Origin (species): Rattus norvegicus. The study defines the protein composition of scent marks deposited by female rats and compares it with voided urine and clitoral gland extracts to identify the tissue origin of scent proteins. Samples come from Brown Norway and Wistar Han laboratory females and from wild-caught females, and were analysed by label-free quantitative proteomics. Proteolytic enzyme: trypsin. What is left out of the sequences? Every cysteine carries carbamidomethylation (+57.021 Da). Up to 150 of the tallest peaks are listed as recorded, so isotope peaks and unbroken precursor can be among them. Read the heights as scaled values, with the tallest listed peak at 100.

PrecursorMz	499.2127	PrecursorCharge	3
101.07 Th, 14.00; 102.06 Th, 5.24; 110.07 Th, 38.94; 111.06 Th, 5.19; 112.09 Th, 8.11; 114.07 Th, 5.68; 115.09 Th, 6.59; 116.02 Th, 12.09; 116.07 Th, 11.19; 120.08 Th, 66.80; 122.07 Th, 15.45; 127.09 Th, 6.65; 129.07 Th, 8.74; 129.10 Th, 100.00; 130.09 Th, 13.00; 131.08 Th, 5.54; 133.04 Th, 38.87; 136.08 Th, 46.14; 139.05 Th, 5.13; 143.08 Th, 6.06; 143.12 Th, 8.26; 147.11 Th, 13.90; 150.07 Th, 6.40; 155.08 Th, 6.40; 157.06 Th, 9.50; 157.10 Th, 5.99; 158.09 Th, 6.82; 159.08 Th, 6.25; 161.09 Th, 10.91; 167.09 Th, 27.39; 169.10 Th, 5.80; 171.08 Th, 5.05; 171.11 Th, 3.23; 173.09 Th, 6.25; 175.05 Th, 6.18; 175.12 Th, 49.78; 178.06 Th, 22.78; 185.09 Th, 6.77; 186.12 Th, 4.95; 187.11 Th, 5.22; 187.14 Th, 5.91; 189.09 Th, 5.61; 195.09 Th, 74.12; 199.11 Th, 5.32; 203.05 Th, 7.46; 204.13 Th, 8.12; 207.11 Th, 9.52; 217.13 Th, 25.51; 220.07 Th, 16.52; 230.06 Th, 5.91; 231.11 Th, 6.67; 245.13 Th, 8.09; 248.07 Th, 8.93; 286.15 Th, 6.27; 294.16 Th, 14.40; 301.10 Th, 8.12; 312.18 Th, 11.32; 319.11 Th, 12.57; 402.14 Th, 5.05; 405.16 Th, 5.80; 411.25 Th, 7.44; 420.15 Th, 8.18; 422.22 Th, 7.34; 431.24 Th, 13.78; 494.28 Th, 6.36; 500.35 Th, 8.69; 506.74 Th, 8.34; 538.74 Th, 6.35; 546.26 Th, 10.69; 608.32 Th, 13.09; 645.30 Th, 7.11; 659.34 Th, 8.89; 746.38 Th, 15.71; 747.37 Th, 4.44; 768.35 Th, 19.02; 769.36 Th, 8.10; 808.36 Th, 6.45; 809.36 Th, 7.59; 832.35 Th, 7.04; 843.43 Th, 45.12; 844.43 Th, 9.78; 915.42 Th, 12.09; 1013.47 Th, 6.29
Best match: CSATPFCNM(+15.99)VHR
P(correct): 0.99
PTMs: oxidation on M9
Chemical formula: C60H94N20O19S3
Precursor error: -0.2 ppm
Matched intensity: 33%
Neutral mass: 1494.616 Da
Cleavage: one end was not made by the enzyme
Stretches of unproven order: C1-S2, P5-F6, C7-M9
Assignments: 120.08 [immonium F], 175.12 [y1], 110.07 [immonium H], 133.04 [a1], 768.35 [y6-CH4SO], 220.07 [a2], 608.32 [y5-CH4SO], 319.11 [b3], 915.42 [y7-CH4SO], 312.18 [y2], 248.07 [b2], 506.74 [y8-CH4SO^2+], 420.15 [b4], 301.10 [b3-H2O], 112.09 [immonium R-NH3], 769.36 [y6-CH4SO iso1], 411.25 [y3], 832.35 [y6], 158.09 [y1-NH3], 494.28 [y4-CH4SO], 538.74 [y8^2+], 230.06 [b2-H2O], 405.16 [internal PFC], 402.14 [b4-H2O]